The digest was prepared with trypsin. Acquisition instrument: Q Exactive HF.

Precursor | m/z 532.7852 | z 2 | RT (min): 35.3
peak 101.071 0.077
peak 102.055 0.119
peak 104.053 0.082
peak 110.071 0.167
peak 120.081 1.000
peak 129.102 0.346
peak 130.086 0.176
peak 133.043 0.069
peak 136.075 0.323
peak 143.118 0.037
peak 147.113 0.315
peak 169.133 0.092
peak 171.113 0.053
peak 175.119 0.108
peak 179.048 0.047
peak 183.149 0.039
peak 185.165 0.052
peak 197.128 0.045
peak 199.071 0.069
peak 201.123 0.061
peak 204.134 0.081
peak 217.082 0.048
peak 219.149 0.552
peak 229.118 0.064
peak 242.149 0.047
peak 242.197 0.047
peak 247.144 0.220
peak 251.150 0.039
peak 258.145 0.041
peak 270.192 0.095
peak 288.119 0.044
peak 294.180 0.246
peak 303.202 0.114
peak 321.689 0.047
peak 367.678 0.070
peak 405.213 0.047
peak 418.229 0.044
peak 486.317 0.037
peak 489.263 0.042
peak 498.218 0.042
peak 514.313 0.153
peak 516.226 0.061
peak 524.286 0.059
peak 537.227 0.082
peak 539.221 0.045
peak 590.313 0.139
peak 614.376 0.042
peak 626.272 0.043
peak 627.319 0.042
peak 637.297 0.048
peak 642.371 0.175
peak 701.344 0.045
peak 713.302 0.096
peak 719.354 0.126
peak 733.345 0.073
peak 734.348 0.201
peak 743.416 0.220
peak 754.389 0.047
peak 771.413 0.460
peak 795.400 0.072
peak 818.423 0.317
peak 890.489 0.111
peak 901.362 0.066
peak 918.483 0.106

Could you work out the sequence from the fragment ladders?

With m/z 532.7852 and charge 2+, the precursor has a neutral mass of 1063.556 Da.

y-ion ladder, read starting at the C-terminus, from H2O plus a proton (19.018):
y1 147.113: +128.095 = K
y2 204.134: +57.021 = G
y3 303.202: +99.068 = V
y4 418.229: +115.027 = D
y5 489.263: +71.034 = A
y6 590.313: +101.050 = T
y7 719.354: +129.041 = E
y8 818.423: +99.069 = V
What remains between the final y ion and the whole peptide (MH+)? 246.14 = a gap that could be F + V

The steps fix [246.14]VETADVGK, where a mass stands for residues that they leave open.

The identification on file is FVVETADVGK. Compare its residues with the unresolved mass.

FV accounts for the 246.14 gap (calc. 246.137).
The peptide's calculated mass is 1063.555 Da.

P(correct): 99%
Identified fragments: 147.113 (y1) | 204.134 (y2) | 303.202 (y3) | 418.229 (y4) | 489.263 (y5) | 590.313 (y6) | 719.354 (y7) | 818.423 (y8) | 247.144 (b2) | 129.102 (y1-18) | 130.086 (y1-17) | 701.344 (y7-18) | 219.149 (a2) | 288.119 (TAD internal) | 102.055 (immonium E) | 120.081 (immonium F)